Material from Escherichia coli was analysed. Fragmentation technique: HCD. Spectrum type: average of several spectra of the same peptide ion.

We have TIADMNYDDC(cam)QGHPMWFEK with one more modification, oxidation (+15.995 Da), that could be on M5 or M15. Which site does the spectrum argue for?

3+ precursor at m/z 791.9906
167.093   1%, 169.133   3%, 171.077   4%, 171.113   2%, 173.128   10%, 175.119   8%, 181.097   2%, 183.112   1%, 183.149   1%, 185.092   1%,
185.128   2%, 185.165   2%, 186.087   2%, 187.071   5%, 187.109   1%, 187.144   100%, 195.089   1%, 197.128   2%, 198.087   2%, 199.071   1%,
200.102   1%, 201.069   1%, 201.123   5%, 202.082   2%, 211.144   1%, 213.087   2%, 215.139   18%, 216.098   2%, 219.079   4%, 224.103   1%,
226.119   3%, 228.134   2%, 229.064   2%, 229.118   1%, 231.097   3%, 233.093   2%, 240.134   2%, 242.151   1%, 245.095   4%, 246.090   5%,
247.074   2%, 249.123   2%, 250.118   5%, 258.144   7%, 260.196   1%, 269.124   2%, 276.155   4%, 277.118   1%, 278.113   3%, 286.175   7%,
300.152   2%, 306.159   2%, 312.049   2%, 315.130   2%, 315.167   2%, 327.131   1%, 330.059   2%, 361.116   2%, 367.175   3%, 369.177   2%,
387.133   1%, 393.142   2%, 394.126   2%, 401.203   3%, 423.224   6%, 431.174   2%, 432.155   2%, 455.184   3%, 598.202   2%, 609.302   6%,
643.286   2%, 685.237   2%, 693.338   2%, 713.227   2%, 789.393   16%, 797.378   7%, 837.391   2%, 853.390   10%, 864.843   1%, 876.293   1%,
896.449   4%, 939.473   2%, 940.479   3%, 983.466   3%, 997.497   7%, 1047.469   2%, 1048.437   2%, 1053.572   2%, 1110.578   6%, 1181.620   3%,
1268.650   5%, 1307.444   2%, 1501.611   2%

The modification sits at M15, so the peptide is TIADMNYDDC(cam)QGHPM(ox)WFEK. Modification at M15 explains y6 at 853.390, y13^2 at 864.843 and y8 at 1047.469; modification at M5 does not.

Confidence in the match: 98%
Identified fragments:
int(GH-28) 167.093
int(IA) 185.128
int(QG) 186.087
int(AD) 187.071
a2 187.144
int(GH) 195.089
b2-18 197.128
b2 215.139
int(DM-28) 219.079
int(PM(ox)) 245.095
int(MN) 246.090
int(DM) 247.074
int(FE-28) 249.123
int(NY-28) 250.118
y2-18 258.144
y2 276.155
int(FE) 277.118
int(NY) 278.113
b3 286.175
int(IAD) 300.152
int(DMN) 361.116
int(NYD) 393.142
int(YDD) 394.126
b4 401.203
y3 423.224
int(PM(ox)W) 431.174
int(ADMN) 432.155
y4 609.302
y6-64 789.393
y6 853.390
y13^2 864.843
y8-64 983.466
y8 1047.469
y12-64 1501.611